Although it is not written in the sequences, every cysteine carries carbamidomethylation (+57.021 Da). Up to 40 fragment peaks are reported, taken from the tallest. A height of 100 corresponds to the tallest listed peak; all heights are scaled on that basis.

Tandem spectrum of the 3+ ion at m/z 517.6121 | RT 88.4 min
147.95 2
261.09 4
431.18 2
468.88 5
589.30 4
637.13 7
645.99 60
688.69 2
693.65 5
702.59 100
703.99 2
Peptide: KWNTGKLDSFLIE
Est. probability: 90%
Molecular formula: C72H111N17O21 | Calculated monoisotopic mass: 1549.8140 Da | Error: +0.3 ppm | Backbone bonds with an ion: 3 of 12 | Protein's organism: Schizosaccharomyces pombe | Stretches of unproven order: K1-F10
Labelled peaks:
147.95,y1
261.09,y2
468.88,b12^3
589.30,b10^2
645.99,b11^2
693.65,b12-18^2
702.59,b12^2

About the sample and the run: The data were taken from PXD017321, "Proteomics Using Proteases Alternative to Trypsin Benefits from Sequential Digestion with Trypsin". organism=Schizosaccharomyces pombe OY26. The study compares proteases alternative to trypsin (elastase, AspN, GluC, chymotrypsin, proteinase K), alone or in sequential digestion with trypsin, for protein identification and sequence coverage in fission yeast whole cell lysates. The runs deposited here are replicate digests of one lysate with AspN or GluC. Conditions of this sample: strain: oy26; material: whole cell lysate; extract: in-gel digest with GluC. Protein digestion was performed with Glu-C. Spectra were acquired by CID fragmentation; the instrument was LTQ Orbitrap Elite. Fragments were measured at unit resolution, so match them within 0.5 m/z.